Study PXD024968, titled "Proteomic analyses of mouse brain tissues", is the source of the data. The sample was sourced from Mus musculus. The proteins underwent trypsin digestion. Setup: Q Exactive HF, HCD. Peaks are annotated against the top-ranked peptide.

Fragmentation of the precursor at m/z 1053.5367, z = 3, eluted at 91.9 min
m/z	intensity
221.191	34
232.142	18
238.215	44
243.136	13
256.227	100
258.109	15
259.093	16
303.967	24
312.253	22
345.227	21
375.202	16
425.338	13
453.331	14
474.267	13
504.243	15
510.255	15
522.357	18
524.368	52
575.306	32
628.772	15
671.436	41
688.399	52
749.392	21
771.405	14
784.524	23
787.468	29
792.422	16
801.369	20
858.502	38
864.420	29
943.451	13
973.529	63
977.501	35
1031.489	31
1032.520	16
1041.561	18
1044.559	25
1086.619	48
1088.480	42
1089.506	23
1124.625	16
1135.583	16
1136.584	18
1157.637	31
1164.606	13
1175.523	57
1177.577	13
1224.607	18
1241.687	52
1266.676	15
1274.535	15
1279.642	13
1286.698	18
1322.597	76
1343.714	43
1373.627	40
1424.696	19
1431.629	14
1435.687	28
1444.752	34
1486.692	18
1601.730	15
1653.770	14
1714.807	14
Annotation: {"y(2) +GR": 232.142, "y(3) +L": 345.227, "y(4) +E": 474.267, "y(5) +T": 575.306, "y(6) +L": 688.399, "y(7) +V": 787.468, "y(8) +A": 858.502, "y(9) +D": 973.529, "y(10) +L": 1086.619, "y(11) +A": 1157.637, "y(12) +E": 1286.698, "y(13) +G": 1343.714, "y(14) +T": 1444.752, "y(24)^2+": 1279.642, "b(9)": 943.451, "b(12) +DDT": 1274.535, "b(13) +V": 1373.627, "b(14) +L": 1486.692, "b(15) +D": 1601.730, "b(15)^2+": 801.369, "b(16) +L": 1714.807, "b(12)-H2O^2+": 628.772, "b(23)-H2O^2+": 1177.577, "GEA internal": 258.109}
Sequences that fit:
1) AVVSDERGEDDTVLDLTGEALDAVLTELGR - 0.90
Elemental formula: C132H220N36O53 | Calculated mass: 3157.5626 Da | Precursor error: +8.1 ppm | Bond coverage: 19 of 29 | Organism: Mus musculus